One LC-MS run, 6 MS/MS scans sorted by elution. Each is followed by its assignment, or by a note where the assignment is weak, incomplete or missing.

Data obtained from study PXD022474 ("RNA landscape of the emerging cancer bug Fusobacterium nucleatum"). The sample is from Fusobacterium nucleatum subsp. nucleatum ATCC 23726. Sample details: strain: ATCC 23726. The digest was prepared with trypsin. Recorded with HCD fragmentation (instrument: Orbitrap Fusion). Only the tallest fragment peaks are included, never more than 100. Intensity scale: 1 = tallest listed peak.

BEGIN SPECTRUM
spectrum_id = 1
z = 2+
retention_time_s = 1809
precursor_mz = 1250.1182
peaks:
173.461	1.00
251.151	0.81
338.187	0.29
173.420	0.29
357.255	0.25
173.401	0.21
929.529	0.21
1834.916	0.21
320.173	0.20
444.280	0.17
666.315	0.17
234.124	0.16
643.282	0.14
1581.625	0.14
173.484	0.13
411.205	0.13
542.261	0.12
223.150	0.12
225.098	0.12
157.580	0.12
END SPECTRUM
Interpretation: LHSVNN(+0.98)GVDLEEFDKDIESPIK
Chance of being right: 85%
Lower-ranked matches: LHSVN(+0.98)NGVDLEEFDKDIESPIK [5%]
Mods: deamidation on N6
Ion assignments for the first candidate: 251.151 b2 | 338.187 b3 | 357.255 y3 | 929.529 y8 | 320.173 b3-H2O | 444.280 y4 | 666.315 b6 | 225.098 int HS

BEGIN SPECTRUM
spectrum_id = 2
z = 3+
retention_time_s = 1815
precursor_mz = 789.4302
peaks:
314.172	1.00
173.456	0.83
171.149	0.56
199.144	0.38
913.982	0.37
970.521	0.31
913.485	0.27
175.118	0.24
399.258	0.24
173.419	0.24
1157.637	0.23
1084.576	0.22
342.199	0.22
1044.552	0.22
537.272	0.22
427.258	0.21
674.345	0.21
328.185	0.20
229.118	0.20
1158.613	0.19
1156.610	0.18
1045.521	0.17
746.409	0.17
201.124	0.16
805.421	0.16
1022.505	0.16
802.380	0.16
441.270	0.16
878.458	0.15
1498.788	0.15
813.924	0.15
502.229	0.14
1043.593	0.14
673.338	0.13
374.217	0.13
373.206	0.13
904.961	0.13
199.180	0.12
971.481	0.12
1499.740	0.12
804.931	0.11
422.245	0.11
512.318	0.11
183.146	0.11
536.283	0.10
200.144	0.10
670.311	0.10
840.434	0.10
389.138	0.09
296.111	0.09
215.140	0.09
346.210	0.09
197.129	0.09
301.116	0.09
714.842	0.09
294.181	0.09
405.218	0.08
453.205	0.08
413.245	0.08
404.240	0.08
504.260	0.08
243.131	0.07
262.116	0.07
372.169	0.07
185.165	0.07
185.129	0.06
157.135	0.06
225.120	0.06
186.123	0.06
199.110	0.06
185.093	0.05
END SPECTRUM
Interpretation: unknown

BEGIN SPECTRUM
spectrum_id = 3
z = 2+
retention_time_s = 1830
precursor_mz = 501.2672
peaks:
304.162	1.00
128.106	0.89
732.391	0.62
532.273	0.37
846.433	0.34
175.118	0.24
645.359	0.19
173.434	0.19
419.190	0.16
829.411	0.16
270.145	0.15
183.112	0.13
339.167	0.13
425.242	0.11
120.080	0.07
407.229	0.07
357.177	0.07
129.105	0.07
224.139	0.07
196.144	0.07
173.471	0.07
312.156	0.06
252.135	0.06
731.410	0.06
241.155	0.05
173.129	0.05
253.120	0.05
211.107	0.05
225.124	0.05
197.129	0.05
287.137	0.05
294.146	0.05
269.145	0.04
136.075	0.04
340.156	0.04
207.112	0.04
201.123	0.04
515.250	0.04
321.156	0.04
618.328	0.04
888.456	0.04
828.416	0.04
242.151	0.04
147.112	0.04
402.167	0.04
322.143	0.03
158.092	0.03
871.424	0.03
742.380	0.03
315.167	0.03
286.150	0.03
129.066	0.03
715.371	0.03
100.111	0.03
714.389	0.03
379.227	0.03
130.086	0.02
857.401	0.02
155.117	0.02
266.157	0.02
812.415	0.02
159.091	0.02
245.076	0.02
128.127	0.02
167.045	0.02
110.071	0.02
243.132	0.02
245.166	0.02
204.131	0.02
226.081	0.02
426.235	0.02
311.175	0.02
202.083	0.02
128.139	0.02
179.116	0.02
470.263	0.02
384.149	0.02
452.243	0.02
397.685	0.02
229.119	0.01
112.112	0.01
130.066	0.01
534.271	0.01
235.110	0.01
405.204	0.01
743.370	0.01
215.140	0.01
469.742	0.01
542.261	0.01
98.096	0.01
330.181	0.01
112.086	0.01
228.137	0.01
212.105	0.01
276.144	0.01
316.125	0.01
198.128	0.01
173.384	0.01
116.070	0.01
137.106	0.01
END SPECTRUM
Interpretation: (+42.01)-INSLLDER
Chance of being right: 80%
Lower-ranked matches: other [20%]
Ion assignments: 304.162 y2 | 128.106 a1 | 732.391 y6 | 532.273 y4 | 846.433 y7 | 175.118 y1 | 645.359 y5 | 419.190 y3 | 829.411 y7-NH3 | 270.145 b2 | 183.112 int SL-H2O | 339.167 b3-H2O | 357.177 b3 | 252.135 b2-H2O | 173.129 int SL-CO | 253.120 b2-NH3 | 287.137 y2-NH3 | 201.123 int SL | 515.250 y4-NH3 | 828.416 y7-H2O | 242.151 a2 | 402.167 y3-NH3 | 158.092 y1-NH3 | 315.167 int NSL | 286.150 y2-H2O | 245.076 int DE | 202.083 int NS | 470.263 b4 | 229.119 int LD | 112.086 immonium R-NH3

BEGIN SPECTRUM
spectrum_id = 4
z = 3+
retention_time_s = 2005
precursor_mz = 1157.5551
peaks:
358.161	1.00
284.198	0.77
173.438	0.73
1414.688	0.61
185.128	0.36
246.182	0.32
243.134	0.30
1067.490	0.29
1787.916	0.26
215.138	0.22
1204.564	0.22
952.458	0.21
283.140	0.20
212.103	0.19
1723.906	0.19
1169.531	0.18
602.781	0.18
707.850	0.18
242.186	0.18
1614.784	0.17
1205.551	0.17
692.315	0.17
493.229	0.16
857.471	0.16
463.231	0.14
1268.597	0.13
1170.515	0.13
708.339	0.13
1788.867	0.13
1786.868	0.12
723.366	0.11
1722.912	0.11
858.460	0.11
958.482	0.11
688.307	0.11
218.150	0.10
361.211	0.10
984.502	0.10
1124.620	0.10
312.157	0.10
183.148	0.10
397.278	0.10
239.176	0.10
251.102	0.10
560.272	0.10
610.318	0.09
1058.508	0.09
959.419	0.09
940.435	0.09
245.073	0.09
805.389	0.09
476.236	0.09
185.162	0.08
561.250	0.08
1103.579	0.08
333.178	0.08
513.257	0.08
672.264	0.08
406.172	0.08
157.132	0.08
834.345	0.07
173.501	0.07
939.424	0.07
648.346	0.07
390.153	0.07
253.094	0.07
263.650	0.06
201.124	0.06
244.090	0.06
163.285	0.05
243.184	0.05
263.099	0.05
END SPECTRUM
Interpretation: IEDYPNAYNQYKNEISLPLHDFLSEDDVK selected as M+1
Chance of being right: 90%
Mods: none
Ion assignments: 358.161 b3 | 1414.688 y12 | 246.182 y2 | 243.134 b2 | 1067.490 y9 | 215.138 a2 | 1204.564 y10 | 952.458 y8 | 283.140 int PNA | 602.781 y10 2+ | 707.850 y12 2+ | 1614.784 y14 | 692.315 y6 | 463.231 int PLHD | 688.307 int PNAYNQ | 361.211 y3 | 805.389 y7 | 476.236 y4 | 406.172 int YNQ

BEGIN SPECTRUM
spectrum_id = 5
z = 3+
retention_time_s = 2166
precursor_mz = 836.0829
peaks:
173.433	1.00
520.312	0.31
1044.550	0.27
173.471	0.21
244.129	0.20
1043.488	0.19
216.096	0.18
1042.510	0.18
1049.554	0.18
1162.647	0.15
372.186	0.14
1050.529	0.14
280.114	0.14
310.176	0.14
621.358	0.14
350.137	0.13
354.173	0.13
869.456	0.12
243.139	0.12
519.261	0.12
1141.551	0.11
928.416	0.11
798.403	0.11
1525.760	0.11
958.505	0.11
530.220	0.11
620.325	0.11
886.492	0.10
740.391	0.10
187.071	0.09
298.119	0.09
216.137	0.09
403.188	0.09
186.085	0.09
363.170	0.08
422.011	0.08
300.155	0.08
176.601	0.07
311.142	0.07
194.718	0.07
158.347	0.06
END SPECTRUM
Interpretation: K(+27.99)SQFYGEIEAYLYQHTPLYK
Chance of being right: 80%
Lower-ranked matches: (+27.99)-KSQFYGEIEAYLYQHTPLYK [10%]
Ion assignments for the first candidate: 520.312 y4 | 244.129 b2 | 1042.510 b17 2+ | 1049.554 y8 | 1162.647 y9 | 372.186 b3 | 310.176 y2 | 621.358 y5 | 350.137 int YGE | 354.173 b3-H2O | 869.456 y7-NH3 | 519.261 b4 | 1525.760 y12 | 886.492 y7 | 216.137 a2 | 300.155 int GEI

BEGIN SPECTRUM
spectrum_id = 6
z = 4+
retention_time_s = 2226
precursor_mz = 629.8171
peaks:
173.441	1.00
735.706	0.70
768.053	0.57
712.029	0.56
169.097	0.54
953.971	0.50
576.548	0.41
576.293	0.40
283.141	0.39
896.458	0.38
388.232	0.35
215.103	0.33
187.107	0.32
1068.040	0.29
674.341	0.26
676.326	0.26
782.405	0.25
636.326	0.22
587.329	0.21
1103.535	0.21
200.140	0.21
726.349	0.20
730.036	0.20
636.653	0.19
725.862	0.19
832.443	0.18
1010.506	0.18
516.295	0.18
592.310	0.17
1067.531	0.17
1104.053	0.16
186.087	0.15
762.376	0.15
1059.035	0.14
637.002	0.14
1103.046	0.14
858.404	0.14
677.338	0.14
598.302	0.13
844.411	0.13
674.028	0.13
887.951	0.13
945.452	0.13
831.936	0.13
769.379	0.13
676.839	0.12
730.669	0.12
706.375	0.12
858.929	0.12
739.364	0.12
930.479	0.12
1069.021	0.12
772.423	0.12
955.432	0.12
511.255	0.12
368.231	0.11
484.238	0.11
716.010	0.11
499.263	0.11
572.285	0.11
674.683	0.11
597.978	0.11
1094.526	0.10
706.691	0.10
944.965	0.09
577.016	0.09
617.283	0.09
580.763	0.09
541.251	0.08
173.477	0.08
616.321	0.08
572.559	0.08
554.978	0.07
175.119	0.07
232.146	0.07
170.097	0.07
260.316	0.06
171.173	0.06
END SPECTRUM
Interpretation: no confident match